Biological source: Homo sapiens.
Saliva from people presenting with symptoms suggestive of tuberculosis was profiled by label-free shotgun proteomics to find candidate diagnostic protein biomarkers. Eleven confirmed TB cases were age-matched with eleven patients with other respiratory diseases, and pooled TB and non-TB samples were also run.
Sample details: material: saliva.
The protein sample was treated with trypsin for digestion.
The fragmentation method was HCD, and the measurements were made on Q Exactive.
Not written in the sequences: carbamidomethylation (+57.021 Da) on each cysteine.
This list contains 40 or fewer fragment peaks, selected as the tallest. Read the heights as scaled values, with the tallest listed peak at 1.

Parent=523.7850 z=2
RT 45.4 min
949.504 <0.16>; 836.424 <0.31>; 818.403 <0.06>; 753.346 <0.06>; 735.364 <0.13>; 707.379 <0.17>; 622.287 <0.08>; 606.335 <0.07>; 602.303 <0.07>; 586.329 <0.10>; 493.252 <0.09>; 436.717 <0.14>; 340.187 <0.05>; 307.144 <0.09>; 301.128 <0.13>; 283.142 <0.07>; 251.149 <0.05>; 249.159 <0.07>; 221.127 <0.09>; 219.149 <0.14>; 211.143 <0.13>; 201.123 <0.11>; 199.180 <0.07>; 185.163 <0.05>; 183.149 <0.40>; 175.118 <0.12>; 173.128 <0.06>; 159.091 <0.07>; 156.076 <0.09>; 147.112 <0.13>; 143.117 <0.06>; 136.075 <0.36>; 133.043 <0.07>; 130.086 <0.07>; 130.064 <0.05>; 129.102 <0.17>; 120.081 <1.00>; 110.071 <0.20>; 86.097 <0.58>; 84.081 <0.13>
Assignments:
175.118  y1 +R
493.252  y4 +GNF
606.335  y5 +L
707.379  y6 +T
836.424  y7 +E
949.504  y8 +L
211.143  b2 +PL
340.187  b3 +E
818.403  y7-H2O
183.149  a2
86.097  imm L/I
120.081  imm F
Call: PLETLGNFR, 99%
Mods: none; Elemental formula: C47H75N13O14; Theoretical neutral mass: 1045.5556 Da; Intensity explained: 52%; Order not shown by the fragments: G6-F8